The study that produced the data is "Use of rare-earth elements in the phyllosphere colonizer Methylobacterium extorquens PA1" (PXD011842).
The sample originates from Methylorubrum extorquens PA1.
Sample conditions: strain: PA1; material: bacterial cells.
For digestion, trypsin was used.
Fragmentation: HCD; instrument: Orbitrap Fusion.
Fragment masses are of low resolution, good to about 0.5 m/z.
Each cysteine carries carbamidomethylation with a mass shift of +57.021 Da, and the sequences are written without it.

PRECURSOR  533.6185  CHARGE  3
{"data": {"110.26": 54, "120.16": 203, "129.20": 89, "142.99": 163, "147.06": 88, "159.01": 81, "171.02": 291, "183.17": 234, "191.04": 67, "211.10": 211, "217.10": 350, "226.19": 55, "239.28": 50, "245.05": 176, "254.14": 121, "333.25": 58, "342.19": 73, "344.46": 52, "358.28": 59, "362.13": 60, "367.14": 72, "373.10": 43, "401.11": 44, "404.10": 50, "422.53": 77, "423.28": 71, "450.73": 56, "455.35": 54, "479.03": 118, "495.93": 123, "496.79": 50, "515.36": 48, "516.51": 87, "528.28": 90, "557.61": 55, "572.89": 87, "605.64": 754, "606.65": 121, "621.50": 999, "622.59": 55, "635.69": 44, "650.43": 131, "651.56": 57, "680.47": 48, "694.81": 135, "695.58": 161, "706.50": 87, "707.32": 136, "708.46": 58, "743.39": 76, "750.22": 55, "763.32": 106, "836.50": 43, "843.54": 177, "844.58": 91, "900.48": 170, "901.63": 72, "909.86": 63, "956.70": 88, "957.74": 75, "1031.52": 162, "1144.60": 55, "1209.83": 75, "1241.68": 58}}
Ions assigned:
mz,ion
147.06,y1 +K
333.25,y2 +W
650.43,y5 +DTT
763.32,y6 +I
900.48,y7 +H
450.73,y7++
1031.52,y8 +M
516.51,y8++
1144.60,y9 +L
572.89,y9++
1241.68,y10 +P
621.50,y10++
694.81,y11++ +F
743.39,y12++ +P
495.93,y12+++
211.10,b2 +LP
358.28,b3 +F
455.35,b4 +P
836.50,b7 +LMH
183.17,a2
120.16,imm(F)
159.01,imm(W)
651.56,y5 isotope
901.63,y7 isotope
Candidate sequences: {"LPFPLMHIDTTWK": "99%"}
Molecular formula: C77H115N17O18S
Calculated mass: 1597.8327 Da
Backbone bonds with an ion: 10 of 12
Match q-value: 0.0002
Protein's organism: Methylorubrum extorquens
Measured neutral mass: 1597.834 Da
Order taken from the database: D9-T11